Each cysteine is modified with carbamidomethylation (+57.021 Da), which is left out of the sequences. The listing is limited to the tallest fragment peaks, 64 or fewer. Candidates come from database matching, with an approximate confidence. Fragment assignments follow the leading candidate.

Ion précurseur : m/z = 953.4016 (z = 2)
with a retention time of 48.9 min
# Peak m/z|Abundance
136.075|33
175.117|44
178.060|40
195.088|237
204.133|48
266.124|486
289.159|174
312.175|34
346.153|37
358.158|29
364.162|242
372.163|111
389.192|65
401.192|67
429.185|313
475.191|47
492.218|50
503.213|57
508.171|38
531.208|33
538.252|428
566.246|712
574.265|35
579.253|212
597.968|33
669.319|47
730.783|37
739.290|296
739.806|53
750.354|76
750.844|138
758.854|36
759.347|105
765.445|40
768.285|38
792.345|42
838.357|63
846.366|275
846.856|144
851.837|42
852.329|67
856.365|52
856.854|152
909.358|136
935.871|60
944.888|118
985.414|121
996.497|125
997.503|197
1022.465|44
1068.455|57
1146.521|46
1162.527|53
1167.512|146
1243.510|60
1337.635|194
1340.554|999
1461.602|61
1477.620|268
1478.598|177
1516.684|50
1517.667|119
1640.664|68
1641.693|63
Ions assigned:
ion	m/z
y11	1340.554
b5	566.246
b3	266.124
a5	538.252
b4	429.185
y6	739.290
y12	1477.620
y3	364.162
b2	195.088
y5	579.253
b10	1167.512
y8	985.414
p-NH3^2	944.888
internal HAY	372.163
y13	1640.664
a4	401.192
y7	838.357
y10	1243.510
internal PEEF	503.213
b9	1068.455
y14^2	856.365
y4	492.218
y2	204.133
y4-NH3	475.191
b7	792.345
b14^2	851.837
y3-H2O	346.153
immonium Y	136.075
Sequence: GHAYHPEEFVCSQCGK - 0.99
Mods: only the fixed ones | Calculated mass: 1904.7934 Da | Intensity explained: 64% | Bonds covered: 13 of 15 | From protein: PDZ and LIM domain protein 7 (PDLIM7, Q9NR12) | Position in protein: 298-313 | Taxon: Homo sapiens | Neutral mass: 1904.789 Da | Residues the ladder does not order: G1-H2, G15-K16

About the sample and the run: The biological source of the sample is Homo sapiens. Conditions of this sample: strain: K562; treatment: none (nuclear proteome); extract: nuclear extract, FASP digest; method: label-free, SAX fractionation; fraction: SAX pH 8. MS2 fragmentation method: HCD.